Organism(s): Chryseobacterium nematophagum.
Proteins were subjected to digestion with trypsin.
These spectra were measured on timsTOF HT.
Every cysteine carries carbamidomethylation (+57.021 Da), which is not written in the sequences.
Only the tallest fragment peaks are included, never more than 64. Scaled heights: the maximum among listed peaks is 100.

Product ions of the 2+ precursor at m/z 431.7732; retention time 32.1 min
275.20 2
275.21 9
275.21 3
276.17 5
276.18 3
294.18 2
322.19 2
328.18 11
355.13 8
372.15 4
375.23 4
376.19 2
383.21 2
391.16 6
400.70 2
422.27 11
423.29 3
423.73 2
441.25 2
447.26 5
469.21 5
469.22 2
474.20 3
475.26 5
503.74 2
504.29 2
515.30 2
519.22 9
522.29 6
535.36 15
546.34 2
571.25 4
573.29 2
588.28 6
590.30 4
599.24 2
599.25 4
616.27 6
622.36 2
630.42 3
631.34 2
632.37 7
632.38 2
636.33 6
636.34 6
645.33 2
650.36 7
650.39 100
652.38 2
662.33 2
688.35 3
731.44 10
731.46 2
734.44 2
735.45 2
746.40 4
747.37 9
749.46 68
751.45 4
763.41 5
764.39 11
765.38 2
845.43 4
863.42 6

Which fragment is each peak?
m/z 275.21: y2
m/z 328.18: b3
m/z 375.23: y6²⁺
m/z 447.26: a4
m/z 475.26: b4
m/z 535.36: y4
m/z 632.38: y5-H2O
m/z 650.39: y5
m/z 731.44: y6-H2O
m/z 749.46: y6

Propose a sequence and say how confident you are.
IVDFLKK
Confidence in the match: 95%

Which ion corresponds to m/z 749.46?
Peak at m/z 749.46, assigned y6: the last 6 residues (VDFLKK), charge 1+.